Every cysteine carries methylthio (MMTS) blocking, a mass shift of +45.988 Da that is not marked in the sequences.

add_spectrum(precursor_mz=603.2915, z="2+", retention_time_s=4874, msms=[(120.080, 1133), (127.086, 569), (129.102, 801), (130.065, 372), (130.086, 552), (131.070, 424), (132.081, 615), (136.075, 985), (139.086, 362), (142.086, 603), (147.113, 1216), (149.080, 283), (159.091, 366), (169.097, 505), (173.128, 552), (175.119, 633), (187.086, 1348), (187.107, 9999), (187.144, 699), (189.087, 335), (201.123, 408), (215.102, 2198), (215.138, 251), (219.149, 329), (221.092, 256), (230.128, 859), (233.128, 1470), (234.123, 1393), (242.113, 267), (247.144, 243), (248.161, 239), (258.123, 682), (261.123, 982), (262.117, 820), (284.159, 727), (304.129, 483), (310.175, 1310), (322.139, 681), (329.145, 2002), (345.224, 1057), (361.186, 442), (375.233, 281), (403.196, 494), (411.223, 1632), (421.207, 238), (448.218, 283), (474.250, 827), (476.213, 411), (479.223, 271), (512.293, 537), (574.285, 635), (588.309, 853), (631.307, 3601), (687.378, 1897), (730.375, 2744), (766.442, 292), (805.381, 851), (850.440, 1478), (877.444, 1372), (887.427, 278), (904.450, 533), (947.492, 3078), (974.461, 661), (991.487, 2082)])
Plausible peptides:
- DVNFVGYTYK	very high
Chemical formula: C57H80N12O17
Share of listed intensity explained: 59%
Bonds covered: 8 of 9
Observed mass: 1204.568 Da
Fragment annotation: 187.107: a2, 631.307: y5, 730.375: y6, 215.102: b2, 991.487: y8, 329.145: b3, 411.223: y3, 234.123: internal-NF-CO, 877.444: y7, 310.175: y2, 147.113: y1, 120.080: F immonium, 136.075: Y immonium, 262.117: internal-NF, 129.102: y1-H2O, 322.139: internal-GYT, 974.461: y8-NH3, 574.285: y4, 130.086: y1-NH3, 304.129: internal-GYT-H2O, 361.186: internal-VNF, 476.213: b4, 219.149: internal-FV-CO, 448.218: a4, 221.092: internal-GY, 247.144: internal-FV, 421.207: internal-VGYT

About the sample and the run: Material from Marchantia polymorpha was analysed. Peptides were generated by digestion with trypsin. Spectra were recorded on Orbitrap Exploris 480 using HCD fragmentation.